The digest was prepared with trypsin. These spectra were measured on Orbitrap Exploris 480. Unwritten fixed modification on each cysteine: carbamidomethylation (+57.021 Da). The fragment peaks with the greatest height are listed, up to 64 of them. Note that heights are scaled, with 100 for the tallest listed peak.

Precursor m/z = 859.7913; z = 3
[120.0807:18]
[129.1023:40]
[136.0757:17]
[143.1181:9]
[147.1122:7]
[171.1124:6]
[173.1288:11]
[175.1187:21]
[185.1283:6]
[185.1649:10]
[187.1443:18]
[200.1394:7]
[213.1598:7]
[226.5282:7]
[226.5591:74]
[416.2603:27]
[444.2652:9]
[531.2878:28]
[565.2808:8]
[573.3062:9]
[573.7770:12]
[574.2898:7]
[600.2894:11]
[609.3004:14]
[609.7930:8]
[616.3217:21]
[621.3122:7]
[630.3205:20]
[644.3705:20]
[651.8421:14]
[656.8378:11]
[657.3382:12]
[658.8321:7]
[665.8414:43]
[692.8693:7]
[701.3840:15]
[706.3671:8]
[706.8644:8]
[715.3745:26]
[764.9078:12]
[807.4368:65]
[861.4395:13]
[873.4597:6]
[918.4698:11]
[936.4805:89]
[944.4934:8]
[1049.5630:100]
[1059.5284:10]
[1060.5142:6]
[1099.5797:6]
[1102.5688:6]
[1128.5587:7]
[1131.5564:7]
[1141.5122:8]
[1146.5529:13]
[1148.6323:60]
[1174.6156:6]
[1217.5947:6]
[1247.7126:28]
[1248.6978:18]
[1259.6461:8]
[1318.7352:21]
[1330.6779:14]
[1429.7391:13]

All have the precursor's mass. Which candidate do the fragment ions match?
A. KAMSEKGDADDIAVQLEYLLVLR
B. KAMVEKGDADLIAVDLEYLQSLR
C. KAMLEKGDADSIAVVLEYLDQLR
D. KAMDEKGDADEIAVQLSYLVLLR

KAMLEKGDADSIAVVLEYLDQLR, candidate C. Matched b and y ion counts: 2 for A, 2 for B, 25 for C and 2 for D.

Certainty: near certain, 99%
Fragment ions: 136.0757 Y immonium; 143.1181 int(AV-CO); 171.1124 int(AV); 175.1187 y1; 185.1283 int(IA); 185.1649 int(VL-CO); 200.1394 b2; 213.1598 int(VL); 416.2603 y3; 444.2652 b4; 531.2878 y4; 573.3062 b5; 573.7770 b11^2; 621.3122 b12-H2O^2; 630.3205 b12^2; 644.3705 y5; 656.8378 b13-H2O^2; 657.3382 b13-H2O^2 iso1; 665.8414 b13^2; 706.3671 b14-H2O^2; 706.8644 b14-NH3^2; 715.3745 b14^2; 764.9078 b15^2; 807.4368 y6; 873.4597 b8; 918.4698 y7-H2O; 936.4805 y7; 944.4934 b9; 1049.5630 y8; 1059.5284 b10; 1146.5529 b11; 1148.6323 y9; 1247.7126 y10; 1259.6461 b12; 1318.7352 y11; 1330.6779 b13; 1429.7391 b14